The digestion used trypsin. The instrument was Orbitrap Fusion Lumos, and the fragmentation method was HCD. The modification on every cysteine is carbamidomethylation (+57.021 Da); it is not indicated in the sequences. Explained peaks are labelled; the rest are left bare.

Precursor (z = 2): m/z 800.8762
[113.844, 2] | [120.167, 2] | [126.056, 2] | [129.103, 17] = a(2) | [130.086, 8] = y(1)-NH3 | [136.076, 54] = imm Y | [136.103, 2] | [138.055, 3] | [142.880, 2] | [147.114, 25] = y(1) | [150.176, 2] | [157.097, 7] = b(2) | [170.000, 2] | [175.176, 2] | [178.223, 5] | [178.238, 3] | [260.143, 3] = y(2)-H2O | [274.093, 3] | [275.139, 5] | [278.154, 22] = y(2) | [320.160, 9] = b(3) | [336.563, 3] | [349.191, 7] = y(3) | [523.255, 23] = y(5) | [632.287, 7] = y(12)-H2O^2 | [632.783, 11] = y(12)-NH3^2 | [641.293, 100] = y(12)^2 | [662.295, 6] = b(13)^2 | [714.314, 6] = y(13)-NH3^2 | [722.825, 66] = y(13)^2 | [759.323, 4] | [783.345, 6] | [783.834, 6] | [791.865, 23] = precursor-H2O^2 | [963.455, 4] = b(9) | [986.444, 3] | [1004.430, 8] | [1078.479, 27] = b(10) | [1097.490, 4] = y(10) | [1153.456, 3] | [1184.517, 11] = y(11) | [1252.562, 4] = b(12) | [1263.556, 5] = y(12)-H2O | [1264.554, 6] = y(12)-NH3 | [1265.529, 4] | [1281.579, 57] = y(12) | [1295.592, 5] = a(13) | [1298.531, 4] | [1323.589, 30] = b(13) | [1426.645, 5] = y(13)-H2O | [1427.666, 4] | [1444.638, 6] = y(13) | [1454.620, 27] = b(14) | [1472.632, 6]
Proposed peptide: GVYPSSSREDSSAMK (90%)
Formula: C65H105N19O26S | Calculated mass: 1599.7199 Da | Matched intensity: 87% | Observed mass: 1599.738 Da